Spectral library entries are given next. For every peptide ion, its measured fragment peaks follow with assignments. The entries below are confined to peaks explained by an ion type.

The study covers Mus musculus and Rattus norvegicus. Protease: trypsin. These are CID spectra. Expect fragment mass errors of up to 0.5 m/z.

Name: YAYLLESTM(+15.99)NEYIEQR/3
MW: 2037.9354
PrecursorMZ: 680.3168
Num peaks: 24
303.1 129 y2
354.9 78 y5²⁺
398.3 124 b3
432.2 476 y3
511.3 100 b4
545.3 540 y4
600.5 145 y9²⁺
624.4 351 b5
625.5 119 b5 iso1
643.7 799 y10²⁺
690.4 84 y5-H2O
708.4 999 y5
709.4 149 y5 iso1
748.1 186 b12²⁺
753.4 591 b6
754.5 89 b6 iso1
765.1 332 y12²⁺
804.7 104 b13²⁺
821.4 164 y13²⁺
837.5 81 y6
840.3 84 b7
902.8 163 y14²⁺
951.4 110 y7
1331.7 132 b11
Est. probability: 99%

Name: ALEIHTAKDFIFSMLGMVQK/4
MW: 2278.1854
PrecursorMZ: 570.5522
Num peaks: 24
257.1 64 y2-H2O
258.1 64 y2-NH3
275.2 41 y2
338.2 101 y6²⁺
374.2 104 y3
491.9 202 b13³⁺
505.3 149 y4
545.2 85 y5-NH3
620.6 209 b11²⁺
669.2 145 b18³⁺
675.4 519 y6
676.4 79 y6 iso1
693.7 304 b12²⁺
699.2 85 y18³⁺ or y12-H2O²⁺
711.8 87 b19³⁺
728.5 938 b13-H2O²⁺
736.4 42 b7
737.6 915 b13²⁺
794.0 913 b14-H2O²⁺
803.0 999 b14²⁺
806.4 97 y7
887.9 79 b16²⁺
893.5 34 y8
953.6 147 b17²⁺
Est. probability: 99%